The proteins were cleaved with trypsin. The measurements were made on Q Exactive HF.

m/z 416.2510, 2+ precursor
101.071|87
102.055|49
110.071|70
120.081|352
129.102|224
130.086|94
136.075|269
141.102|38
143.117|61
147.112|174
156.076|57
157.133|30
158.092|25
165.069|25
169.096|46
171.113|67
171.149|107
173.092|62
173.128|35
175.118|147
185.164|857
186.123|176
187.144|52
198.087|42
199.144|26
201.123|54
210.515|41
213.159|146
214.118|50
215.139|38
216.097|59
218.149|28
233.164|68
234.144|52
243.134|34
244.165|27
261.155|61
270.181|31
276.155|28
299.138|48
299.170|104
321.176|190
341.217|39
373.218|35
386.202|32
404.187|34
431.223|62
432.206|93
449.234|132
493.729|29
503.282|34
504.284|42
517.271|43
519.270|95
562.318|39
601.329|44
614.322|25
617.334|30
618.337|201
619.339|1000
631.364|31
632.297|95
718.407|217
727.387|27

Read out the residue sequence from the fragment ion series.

The 2+ precursor at m/z 416.2510 corresponds to a neutral mass of 830.487 Da.

With water plus a proton (19.018) as the starting point, the y ladder from the C-terminus reads:
y1 147.112: +128.094 = K
y2 234.144: +87.032 = S
y3 321.176: +87.032 = S
y4 449.234: +128.058 = Q
y5 562.318: +113.084 = L/I
y6 619.339: +57.021 = G
y7 718.407: +99.068 = V
How far from the last y ion to MH+? 113.09 = L/I

For the b series, read from the N-terminus and start from a proton (1.007):
b2 213.159: +212.152 = perhaps L/I + V (order unknown)
b3 270.181: +57.022 = G

Assigned peptide LVGIQSSK, theoretical mass 830.486 Da. The ladders do not distinguish L from I.

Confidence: 0.99
Identified fragments:
| m/z | ion |
|---|---|
| 619.34 | y6 |
| 185.16 | a2 |
| 129.10 | y1-H2O |
| 718.41 | y7 |
| 321.18 | y3 |
| 147.11 | y1 |
| 213.16 | b2 |
| 449.23 | y4 |
| 299.17 | int(GIQ) |
| 130.09 | y1-NH3 |
| 432.21 | y4-NH3 |
| 101.07 | imm. Q |
| 171.11 | int(GI) |
| 431.22 | y4-H2O |
| 143.12 | int(GI-CO) |
| 216.10 | int(QS) |
| 234.14 | y2 |
| 601.33 | y6-H2O |
| 198.09 | int(QS-H2O) |
| 562.32 | y5 |
| 386.20 | int(GIQS) |
| 270.18 | b3 |